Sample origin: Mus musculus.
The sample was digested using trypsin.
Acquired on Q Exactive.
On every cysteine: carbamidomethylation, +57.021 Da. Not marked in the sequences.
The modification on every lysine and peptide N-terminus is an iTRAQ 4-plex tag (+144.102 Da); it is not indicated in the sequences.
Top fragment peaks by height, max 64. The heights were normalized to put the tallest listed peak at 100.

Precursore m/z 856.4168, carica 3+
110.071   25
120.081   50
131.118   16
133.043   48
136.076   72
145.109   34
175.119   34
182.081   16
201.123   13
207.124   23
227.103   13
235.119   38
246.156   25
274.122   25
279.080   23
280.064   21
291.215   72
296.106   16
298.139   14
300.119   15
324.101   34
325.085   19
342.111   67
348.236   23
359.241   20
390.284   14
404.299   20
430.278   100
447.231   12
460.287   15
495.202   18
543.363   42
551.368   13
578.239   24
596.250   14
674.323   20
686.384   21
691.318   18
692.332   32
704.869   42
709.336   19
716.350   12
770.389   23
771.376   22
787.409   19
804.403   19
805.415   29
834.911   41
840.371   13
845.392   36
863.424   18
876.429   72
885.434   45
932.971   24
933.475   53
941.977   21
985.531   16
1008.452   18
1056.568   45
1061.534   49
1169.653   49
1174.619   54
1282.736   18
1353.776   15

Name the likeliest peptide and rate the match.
{"SQSTGSLQQLPHMETLMVLCY": 0.99}

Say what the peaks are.
ion	m/z
immonium H	110.07
immonium C(cam)	133.04
immonium Y	136.08
cleaved tag	145.11
y1	182.08
y2-H2O	324.10
y2	342.11
b3	447.23
int. PHME	495.20
int. PHMET	596.25
b6-H2O	674.32
b6	692.33
b12 2+	704.87
int. PHMETL	709.34
b13 2+	770.39
b7-H2O	787.41
b7	805.42
b14 2+	834.91
b15-H2O 2+	876.43
b15 2+	885.43
b16-H2O 2+	932.97
b8	933.48
b16 2+	941.98
b9	1061.53
b10	1174.62

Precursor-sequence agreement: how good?
The error is -2.6 ppm relative to the theoretical m/z of 856.4190.

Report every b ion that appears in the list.
b3, b6, b7, b8, b9, b10, b12, b13, b14, b15 and b16.